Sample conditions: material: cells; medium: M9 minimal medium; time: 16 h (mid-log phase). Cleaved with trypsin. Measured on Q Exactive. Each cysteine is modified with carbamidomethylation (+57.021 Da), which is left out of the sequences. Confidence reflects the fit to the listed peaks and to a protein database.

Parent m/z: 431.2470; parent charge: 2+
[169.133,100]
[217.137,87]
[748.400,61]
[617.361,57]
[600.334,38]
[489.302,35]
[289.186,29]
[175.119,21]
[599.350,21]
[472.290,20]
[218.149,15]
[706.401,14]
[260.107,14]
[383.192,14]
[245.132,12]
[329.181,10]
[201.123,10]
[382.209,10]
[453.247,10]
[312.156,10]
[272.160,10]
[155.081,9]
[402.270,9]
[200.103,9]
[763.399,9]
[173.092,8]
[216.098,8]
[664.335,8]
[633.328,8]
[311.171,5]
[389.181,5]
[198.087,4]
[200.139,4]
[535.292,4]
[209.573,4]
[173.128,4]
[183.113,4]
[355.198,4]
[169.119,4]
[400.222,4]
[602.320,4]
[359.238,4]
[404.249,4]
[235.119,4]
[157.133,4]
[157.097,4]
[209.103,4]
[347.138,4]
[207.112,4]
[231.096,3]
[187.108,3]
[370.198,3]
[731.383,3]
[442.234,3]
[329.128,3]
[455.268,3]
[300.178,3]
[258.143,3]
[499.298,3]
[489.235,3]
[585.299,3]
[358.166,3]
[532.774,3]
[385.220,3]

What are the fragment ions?
QS-H2O internal: 198.087
y2-H2O: 200.139
y2-NH3: 201.123
QS internal: 216.098
a2: 217.137
y2: 218.149
b2: 245.132
MQ internal: 260.107
y3-NH3: 272.160
y3: 289.186
y6-H2O++: 300.178
QSI-H2O internal: 311.171
MQS-H2O internal: 329.128
QSI internal: 329.181
MQS internal: 347.138
y4: 402.270
y5: 489.302
y6-H2O: 599.350
y6-NH3: 600.334
y6: 617.361
y7: 748.400

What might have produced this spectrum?
IMQSIAAK (prob. 0.99)

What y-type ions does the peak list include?
y2, y3, y4, y5, y6 and y7.